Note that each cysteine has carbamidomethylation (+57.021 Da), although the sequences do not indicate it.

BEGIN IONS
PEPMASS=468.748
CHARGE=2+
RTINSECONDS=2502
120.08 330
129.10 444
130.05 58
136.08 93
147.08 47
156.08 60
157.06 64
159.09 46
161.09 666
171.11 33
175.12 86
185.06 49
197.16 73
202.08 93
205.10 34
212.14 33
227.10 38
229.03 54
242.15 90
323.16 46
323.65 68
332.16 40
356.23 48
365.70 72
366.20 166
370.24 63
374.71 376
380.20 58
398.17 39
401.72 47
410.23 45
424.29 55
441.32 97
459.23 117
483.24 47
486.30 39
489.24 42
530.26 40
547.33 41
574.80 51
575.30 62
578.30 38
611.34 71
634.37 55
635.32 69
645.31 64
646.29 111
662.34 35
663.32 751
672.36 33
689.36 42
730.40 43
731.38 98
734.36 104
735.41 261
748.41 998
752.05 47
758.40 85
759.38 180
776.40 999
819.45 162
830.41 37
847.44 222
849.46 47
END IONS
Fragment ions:
161.09  y2
634.37  y6
735.41  y7
849.46  y8
202.08  b2
459.23  b4
663.32  b6
332.16  b6²⁺
776.40  b7
847.44  b8
185.06  b2-NH3
645.31  b6-H2O
323.16  b6-H2O²⁺
323.65  b6-NH3²⁺
758.40  b7-H2O
759.38  b7-NH3
380.20  b7-NH3²⁺
830.41  b8-NH3
748.41  a7
819.45  a8
171.11  internal GI
205.10  internal FG
242.15  internal GIA
120.08  imm F
Proposed peptide: SNTRFGIAA, very high, 99%
Modifications: none | Explained intensity: 64% | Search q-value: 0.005 | Protein's organism: Homo sapiens | Measured neutral mass: 935.481 Da | Termini: one end was not made by the enzyme

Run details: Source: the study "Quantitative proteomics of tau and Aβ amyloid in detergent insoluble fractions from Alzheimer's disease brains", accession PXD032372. In terms of species, the sample is from Homo sapiens. Sample conditions: material: frontal cortex; clinical group: Alzheimer's disease. Enzyme: Lys-N. Instrument used: Orbitrap Eclipse. Fragmentation used: HCD.